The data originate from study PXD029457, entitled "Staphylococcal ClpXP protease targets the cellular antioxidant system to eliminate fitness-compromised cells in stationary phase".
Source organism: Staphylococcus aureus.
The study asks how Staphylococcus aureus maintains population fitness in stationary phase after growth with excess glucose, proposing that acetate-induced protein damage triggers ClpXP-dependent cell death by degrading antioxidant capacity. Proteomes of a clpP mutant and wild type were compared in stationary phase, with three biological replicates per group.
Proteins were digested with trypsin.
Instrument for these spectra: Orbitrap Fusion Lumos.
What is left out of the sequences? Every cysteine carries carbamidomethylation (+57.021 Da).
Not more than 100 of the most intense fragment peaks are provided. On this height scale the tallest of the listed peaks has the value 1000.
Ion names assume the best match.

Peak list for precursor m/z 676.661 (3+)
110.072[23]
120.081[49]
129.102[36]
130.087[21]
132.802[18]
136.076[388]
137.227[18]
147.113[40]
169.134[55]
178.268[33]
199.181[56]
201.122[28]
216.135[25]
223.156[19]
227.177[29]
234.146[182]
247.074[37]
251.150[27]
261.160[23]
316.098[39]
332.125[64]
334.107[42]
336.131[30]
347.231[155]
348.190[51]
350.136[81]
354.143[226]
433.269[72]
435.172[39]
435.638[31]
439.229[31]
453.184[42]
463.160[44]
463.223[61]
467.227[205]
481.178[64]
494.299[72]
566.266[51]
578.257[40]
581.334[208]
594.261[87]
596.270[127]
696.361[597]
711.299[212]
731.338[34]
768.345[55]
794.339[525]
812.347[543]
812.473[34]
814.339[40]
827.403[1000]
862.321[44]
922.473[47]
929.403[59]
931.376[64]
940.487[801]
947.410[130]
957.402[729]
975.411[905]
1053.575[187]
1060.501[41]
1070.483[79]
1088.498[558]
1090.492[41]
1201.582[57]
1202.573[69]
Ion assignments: 147.11 y1 +K, 234.15 y2 +S, 347.23 y3 +I, 494.30 y4 +F, 581.33 y5 +S, 696.36 y6 +D, 827.40 y7 +M, 940.49 y8 +L, 1053.58 y9 +L, 354.14 b3 +SEH, 467.23 b4 +I, 596.27 b5 +E, 711.30 b6 +D, 812.35 b7 +T, 975.41 b8 +Y, 1088.50 b9 +L, 1201.58 b10 +L, 129.10 y1-H2O, 130.09 y1-NH3, 216.14 y2-H2O, 922.47 y8-H2O, 336.13 b3-H2O, 578.26 b5-H2O, 794.34 b7-H2O, 957.40 b8-H2O, 1070.48 b9-H2O, 439.23 a4, 947.41 a8, 1060.50 a9, 199.18 int LL-CO, 223.16 int HI-CO, 227.18 int LL, 247.07 int MD, 251.15 int HI, 261.16 int FI, 316.10 int MDS-H2O, 332.13 int DSF-H2O, 334.11 int MDS, 350.14 int DSF, 463.22 int DSFI, 481.18 int MDSF, 110.07 H immonium, 120.08 F immonium, 136.08 Y immonium
Candidate: SEHIEDTYLLMDSFISK 0.99
Mods: none; Formula: C90H138N20O31S; Theoretical neutral mass: 2026.9558 Da; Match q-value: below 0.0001; Order taken from the database: S1-H3